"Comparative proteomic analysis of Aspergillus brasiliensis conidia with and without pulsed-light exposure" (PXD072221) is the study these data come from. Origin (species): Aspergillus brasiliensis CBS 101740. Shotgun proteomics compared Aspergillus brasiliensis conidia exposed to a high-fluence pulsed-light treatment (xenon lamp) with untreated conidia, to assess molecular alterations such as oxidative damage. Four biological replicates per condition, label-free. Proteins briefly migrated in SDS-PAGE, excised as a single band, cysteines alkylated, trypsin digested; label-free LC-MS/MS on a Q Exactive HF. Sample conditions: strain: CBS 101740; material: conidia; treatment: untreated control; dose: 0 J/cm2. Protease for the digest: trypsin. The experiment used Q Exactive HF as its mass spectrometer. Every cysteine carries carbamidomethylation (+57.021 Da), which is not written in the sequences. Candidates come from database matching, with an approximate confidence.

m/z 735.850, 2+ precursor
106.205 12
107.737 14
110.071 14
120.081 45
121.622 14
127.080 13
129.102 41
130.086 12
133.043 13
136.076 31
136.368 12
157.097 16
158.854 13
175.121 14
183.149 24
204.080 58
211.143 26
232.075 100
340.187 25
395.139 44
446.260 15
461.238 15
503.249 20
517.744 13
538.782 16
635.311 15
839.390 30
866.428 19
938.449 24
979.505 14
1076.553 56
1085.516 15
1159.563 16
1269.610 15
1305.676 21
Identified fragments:
ion	m/z
y4+	461.238
y7+ +EYI	866.428
y8+ +I	979.505
y9+ +P	1076.553
y9++	538.782
b2+ +CA	232.075
b3+ +Y	395.139
y1-H2O+	129.102
y1-NH3+	130.086
a1+	133.043
a2+	204.080
internal-PI-CO	183.149
internal-PI	211.143
internal-PIE	340.187
internal-YPIE	503.249
imm. Y	136.076
Top candidate: CAYPIEYIENAK - 90%
Chemical formula: C66H99N15O21S
From protein: Phosphoenolpyruvate carboxykinase (ATP) (ASPBRDRAFT_166695, A0A1L9V113)
Residues: 389-400